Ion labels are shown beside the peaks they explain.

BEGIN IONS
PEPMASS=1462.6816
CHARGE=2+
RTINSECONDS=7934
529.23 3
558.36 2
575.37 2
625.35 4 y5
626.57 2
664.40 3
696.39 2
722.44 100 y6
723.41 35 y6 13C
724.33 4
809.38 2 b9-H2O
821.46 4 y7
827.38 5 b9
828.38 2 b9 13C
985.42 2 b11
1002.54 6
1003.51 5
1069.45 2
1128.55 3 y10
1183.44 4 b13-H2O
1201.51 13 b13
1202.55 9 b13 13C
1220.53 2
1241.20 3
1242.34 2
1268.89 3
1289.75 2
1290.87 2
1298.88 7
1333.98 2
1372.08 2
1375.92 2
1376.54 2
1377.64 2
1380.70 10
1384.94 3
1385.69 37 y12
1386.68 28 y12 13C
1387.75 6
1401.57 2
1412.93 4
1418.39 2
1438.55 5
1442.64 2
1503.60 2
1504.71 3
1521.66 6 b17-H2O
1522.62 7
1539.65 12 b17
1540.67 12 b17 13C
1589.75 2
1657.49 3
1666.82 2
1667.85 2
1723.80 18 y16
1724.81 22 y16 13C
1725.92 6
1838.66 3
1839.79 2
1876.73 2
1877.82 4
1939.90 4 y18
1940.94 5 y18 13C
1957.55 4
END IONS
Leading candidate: GGPDAC(cam)GVISATDGPLAPC(cam)HGLVPPAQYF
Conf.: 90%
Modifications: carbamidomethylation on C6 and carbamidomethylation on C19
Precursor error: -5.0 ppm
Share of listed intensity explained: 71%
Cleavages seen: 8 of 28
Species: Homo sapiens
Observed mass: 2923.349 Da
Order not fixed by the main ion series: G1-I9, S10-A11, T12-D13, G14-A17, P18-C19, H20-L22, P25-F29

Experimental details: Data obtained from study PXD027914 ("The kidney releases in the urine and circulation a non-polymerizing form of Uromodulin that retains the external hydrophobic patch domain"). The sample was obtained from Homo sapiens. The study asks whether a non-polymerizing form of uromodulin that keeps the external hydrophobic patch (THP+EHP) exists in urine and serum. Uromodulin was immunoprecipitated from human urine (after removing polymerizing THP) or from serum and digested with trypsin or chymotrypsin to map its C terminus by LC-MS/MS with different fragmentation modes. Recorded for this sample: method: Orbitrap Fusion Lumos, chymotrypsin digest, CID. The proteins had been digested by chymotrypsin. Ions fragmented via CID. Fragment m/z values are accurate only to about 0.5.